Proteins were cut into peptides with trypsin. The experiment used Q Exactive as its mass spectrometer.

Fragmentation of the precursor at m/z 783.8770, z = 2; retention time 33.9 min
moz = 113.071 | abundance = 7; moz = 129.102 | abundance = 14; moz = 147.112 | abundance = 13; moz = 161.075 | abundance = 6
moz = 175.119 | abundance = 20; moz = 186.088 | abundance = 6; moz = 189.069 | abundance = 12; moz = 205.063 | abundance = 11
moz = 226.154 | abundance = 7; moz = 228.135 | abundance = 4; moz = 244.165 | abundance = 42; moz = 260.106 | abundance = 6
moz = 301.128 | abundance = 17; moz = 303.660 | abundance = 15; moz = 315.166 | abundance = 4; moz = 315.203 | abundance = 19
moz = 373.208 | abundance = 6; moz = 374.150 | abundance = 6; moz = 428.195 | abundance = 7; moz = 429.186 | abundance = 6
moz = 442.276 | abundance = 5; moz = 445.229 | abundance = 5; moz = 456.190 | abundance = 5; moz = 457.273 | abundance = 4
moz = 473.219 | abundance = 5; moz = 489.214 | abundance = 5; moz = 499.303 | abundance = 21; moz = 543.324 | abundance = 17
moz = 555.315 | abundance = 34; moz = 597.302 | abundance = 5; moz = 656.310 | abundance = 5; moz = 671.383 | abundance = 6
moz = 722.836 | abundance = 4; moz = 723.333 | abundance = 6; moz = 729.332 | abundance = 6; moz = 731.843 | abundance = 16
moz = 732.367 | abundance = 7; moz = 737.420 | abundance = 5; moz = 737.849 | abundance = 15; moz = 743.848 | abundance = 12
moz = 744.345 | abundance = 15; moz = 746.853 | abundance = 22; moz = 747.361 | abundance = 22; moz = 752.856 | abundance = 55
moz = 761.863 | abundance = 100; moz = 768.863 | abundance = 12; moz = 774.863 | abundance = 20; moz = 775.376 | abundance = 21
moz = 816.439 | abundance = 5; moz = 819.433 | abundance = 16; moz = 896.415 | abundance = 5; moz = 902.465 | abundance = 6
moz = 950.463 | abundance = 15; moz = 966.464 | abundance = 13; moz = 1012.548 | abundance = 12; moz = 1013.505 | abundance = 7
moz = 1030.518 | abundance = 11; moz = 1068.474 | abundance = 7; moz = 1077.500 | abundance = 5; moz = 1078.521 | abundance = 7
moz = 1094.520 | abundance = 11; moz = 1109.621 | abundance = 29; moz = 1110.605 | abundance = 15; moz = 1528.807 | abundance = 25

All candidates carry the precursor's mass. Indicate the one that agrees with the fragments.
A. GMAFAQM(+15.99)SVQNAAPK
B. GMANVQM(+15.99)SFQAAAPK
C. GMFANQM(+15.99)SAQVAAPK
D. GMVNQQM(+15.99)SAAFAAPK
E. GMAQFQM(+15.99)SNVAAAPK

Candidate B, GMANVQM(+15.99)SFQAAAPK. For the b and y ions, the match counts are 5 for A, 12 for B, 4 for C, 4 for D and 6 for E.

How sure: confident, 99%
Labelled peaks: 129.102 (y1-H2O) | 147.112 (y1) | 161.075 (a2) | 189.069 (b2) | 226.154 (y2-H2O) | 244.165 (y2) | 260.106 (b3) | 315.203 (y3) | 374.150 (b4) | 456.190 (b5-NH3) | 457.273 (y5) | 473.219 (b5) | 489.214 (NVQM(+15.99) internal) | 597.302 (y11++) | 746.853 (y14-NH3++) | 747.361 (y14-NH3++ isotope) | 774.863 (parent-H2O++) | 819.433 (y8) | 966.464 (y9) | 1077.500 (y10-NH3) | 1094.520 (y10)